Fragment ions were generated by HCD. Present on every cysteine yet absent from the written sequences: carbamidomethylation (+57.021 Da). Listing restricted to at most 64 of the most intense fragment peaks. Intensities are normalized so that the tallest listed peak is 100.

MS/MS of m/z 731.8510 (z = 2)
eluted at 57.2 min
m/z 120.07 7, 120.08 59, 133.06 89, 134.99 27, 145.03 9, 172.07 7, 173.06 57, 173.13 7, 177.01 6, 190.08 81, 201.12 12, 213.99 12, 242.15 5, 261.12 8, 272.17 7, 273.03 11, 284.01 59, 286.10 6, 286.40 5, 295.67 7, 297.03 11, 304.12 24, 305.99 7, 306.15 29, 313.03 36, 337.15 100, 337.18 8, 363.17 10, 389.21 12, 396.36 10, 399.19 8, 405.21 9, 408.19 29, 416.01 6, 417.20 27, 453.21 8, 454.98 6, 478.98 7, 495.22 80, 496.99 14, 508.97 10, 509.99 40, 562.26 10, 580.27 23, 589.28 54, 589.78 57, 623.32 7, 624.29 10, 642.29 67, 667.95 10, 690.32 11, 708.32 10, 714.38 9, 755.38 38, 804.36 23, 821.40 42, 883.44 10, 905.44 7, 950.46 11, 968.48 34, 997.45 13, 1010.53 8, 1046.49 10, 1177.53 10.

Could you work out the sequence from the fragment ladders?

The neutral mass calculated from the precursor m/z 731.8510 and charge 2+ is 1461.687 Da.

y series | from C-terminus | start H2O + H+ (19.018):
y1 133.06: +114.04 = N
y2 190.08: +57.02 = G
y3 337.15: +147.07 = F
y4 408.19: +71.04 = A
y5 495.22: +87.03 = S
y6 642.29: +147.07 = F
y7 755.38: +113.09 = L/I
y8 883.44: +128.06 = Q
y9 1046.49: +163.05 = Y
What is left from the last y ion to MH+: 416.20 = residues not identified by this step

Reading the b ions from the N-terminus, with a proton (1.007) as the start:
b? 304.12: +303.11 = residues not identified by this step
b? 417.20: +113.08 = L/I
b? 580.27: +163.07 = Y
b? 708.32: +128.05 = Q
b? 821.40: +113.08 = L/I
b? 968.48: +147.08 = F

So far the sequence reads <gap 303.11>LYQLFSAFGN, with masses in place of the unread parts. Each L may be isoleucine.

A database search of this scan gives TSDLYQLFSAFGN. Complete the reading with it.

303.11: TSD, 303.107 by calculation
The peptide's calculated mass is 1461.678 Da.

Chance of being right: 0.99
Fragment ions: 337.15 = y3 | 133.06 = y1 | 190.08 = y2 | 495.22 = y5 | 642.29 = y6 | 120.08 = immonium F | 173.06 = y2-NH3 | 821.40 = b7 | 755.38 = y7 | 968.48 = b8 | 306.15 = int. FSA | 408.19 = y4 | 417.20 = b4 | 304.12 = b3 | 580.27 = b5 | 389.21 = a4 | 950.46 = b8-H2O | 690.32 = b6-H2O | 708.32 = b6 | 562.26 = b5-H2O | 883.44 = y8 | 363.17 = int. SAFG | 1046.49 = y9 | 405.21 = int. LYQ | 399.19 = b4-H2O | 453.21 = int. FSAF | 172.07 = y2-H2O | 286.10 = b3-H2O | 242.15 = int. QL